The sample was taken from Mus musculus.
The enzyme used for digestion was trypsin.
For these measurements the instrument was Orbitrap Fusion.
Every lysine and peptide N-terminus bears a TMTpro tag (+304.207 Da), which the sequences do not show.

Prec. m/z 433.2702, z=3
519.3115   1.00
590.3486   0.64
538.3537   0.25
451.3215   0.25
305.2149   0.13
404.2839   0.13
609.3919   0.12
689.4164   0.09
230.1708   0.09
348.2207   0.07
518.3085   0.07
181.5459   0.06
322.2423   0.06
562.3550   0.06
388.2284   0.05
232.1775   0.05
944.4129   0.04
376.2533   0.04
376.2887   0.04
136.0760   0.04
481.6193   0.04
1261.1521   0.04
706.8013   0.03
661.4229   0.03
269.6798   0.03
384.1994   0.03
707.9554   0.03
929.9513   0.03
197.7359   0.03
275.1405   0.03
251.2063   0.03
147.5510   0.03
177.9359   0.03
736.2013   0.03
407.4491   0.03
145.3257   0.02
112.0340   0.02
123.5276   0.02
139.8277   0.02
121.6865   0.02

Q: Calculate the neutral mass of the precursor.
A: 1296.789 Da, from (m/z − 1.00728) × 3.

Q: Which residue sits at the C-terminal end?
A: Lysine, written K.

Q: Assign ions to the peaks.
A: y2^2 at 269.6798, cleaved tag at 305.2149, a1 at 376.2887, b1 at 404.2839, y1 at 451.3215, b2 at 519.3115, y2 at 538.3537, a3 at 562.3550, b3 at 590.3486, y3 at 609.3919, a4 at 661.4229, b4 at 689.4164

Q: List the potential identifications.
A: {"VDAVASK": "high"}

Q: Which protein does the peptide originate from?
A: Charged multivesicular body protein 1a (Chmp1a, Q921W0), residues 69 to 75.

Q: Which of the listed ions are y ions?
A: y1, y2 and y3.

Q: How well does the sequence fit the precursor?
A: The calculated value is m/z 433.2706, and the resulting error is -0.8 ppm.

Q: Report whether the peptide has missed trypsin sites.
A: No missed sites.